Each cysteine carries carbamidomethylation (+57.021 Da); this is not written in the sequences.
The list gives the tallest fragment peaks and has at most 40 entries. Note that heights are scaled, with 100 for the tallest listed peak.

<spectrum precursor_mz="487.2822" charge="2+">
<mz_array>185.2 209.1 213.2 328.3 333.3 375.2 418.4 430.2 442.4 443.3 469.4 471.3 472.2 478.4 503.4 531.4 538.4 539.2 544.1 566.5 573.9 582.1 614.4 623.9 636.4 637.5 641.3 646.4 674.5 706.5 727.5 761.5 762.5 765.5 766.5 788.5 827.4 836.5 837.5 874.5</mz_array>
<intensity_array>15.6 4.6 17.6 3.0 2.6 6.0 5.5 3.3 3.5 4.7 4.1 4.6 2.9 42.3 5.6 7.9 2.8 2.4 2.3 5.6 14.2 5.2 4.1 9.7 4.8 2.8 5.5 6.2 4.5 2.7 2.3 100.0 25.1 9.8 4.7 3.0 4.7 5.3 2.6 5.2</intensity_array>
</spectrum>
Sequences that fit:
1. VLDDLSIAK, probability 0.99
Elemental formula: C43H76N10O15 | Theoretical neutral mass: 972.5492 Da | Mass error: +0.7 ppm | Cleavages seen: 6 of 8 | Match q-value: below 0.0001 | Protein: Uncharacterized protein (A0A8W8IGH8) | Measured neutral mass: 972.550 Da | Residues whose order the peaks leave open: S6-A8
Peaks accounted for: 185.2 [a2]; 213.2 [b2]; 328.3 [b3]; 418.4 [y4]; 443.3 [b4]; 478.4 [p-H2O++]; 531.4 [y5]; 538.4 [b5-H2O]; 646.4 [y6]; 761.5 [y7]; 762.5 [y7 M+1]; 827.4 [b8]; 874.5 [y8]

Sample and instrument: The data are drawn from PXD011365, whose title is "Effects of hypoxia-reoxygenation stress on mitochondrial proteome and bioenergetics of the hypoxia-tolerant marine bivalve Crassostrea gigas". The material is from Magallana gigas. Conditions of this sample: material: gill mitochondria; extract: phosphoprotein-enriched mitochondrial proteins. Protease: trypsin. Fragments were measured at unit resolution, so match them within 0.5 m/z.